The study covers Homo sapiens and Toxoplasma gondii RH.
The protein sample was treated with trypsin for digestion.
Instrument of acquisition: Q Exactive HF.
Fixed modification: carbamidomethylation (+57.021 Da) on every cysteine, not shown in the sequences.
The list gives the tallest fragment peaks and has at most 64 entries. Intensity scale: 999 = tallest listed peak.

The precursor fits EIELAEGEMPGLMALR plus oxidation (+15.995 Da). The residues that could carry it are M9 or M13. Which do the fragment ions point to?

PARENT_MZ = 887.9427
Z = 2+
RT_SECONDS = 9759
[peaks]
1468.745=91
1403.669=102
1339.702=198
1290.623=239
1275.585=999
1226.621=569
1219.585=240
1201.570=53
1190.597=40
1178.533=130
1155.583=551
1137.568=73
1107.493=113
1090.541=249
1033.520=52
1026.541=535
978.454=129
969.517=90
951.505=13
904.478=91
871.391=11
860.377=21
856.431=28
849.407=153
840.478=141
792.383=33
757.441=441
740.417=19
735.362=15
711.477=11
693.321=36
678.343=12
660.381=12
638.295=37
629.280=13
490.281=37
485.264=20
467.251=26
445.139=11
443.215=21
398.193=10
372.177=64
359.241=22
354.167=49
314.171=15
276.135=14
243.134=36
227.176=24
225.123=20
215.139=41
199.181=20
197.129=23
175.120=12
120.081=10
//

site: M9 | peptide: EIELAEGEM[+15.9949]PGLMALR. A fit to y4 at 490.281 and y7 at 757.441 is obtained with M9 and not with M13.

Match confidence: near certain
Labelled peaks: y1 (175.12), y3 (359.24), y4 (490.28), y7 (757.44), y8 (904.48), y9 (1033.52), y10 (1090.54), y11 (1219.59), y12 (1290.62), b2 (243.13), b3 (372.18), b4 (485.26), y7-NH3 (740.42), y8-CH4SO (840.48), y9-CH4SO (969.52), y10-CH4SO (1026.54), y11-CH4SO (1155.58), y11-H2O (1201.57), y12-CH4SO (1226.62), y13-CH4SO (1339.70), y14-CH4SO (1468.75), b2-H2O (225.12), b3-H2O (354.17), b4-H2O (467.25), a2 (215.14), int ELA (314.17), int ELAE (443.22)